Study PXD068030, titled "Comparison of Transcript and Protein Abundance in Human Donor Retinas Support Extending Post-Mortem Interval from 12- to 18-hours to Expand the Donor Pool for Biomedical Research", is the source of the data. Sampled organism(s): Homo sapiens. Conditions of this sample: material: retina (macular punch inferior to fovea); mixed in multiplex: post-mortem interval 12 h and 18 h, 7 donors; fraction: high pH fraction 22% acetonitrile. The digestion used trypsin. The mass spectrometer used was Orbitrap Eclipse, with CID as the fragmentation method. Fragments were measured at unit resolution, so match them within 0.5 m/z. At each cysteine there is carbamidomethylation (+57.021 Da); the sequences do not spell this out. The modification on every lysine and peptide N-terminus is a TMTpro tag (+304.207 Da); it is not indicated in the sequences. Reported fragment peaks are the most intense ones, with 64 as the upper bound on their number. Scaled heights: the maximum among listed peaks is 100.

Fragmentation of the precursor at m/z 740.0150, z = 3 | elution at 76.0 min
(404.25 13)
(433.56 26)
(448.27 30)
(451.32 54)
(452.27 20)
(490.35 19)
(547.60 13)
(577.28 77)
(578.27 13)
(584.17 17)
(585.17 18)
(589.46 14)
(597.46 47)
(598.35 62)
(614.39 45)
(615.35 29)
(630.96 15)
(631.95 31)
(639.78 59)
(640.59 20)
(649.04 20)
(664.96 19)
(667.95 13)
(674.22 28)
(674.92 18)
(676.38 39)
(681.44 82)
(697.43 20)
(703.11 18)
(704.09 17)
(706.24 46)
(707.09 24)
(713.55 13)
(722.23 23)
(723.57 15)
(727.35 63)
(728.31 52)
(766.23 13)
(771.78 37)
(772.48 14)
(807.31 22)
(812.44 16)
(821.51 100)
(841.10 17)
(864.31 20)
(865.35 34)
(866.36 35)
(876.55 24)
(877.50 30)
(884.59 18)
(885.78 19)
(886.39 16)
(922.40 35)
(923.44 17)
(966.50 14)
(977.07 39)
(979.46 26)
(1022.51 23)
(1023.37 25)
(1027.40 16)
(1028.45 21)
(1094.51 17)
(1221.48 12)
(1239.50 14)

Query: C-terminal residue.
Arginine, i.e. R.

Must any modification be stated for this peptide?
No, none to report.

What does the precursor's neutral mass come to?
2217.023 Da [(m/z − 1.00728) × 3].

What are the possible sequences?
VGCNMLDTTDMVECLR (prob. 99%)

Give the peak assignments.
404.25 → b1
448.27 → y3
577.28 → y4
578.27 → y4+i
589.46 → b8-H2O^2
598.35 → b8^2
639.78 → b9-H2O^2
649.04 → b9^2
676.38 → y5
697.43 → b10-H2O^2
706.24 → b10^2
771.78 → b11^2
807.31 → y6
812.44 → b12-H2O^2
821.51 → b12^2
866.36 → b5
886.39 → b13^2
922.40 → y7
923.44 → y7+i
979.46 → b6
1022.51 → b15^2
1023.37 → y8
1094.51 → b7
1239.50 → y10

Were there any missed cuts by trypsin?
No missed sites.

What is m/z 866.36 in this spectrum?
m/z: 866.36 | Ion: b5 | Description: the first 5 residues (VGCNM), charge 1+

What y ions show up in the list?
y3, y4, y5, y6, y7, y8 and y10.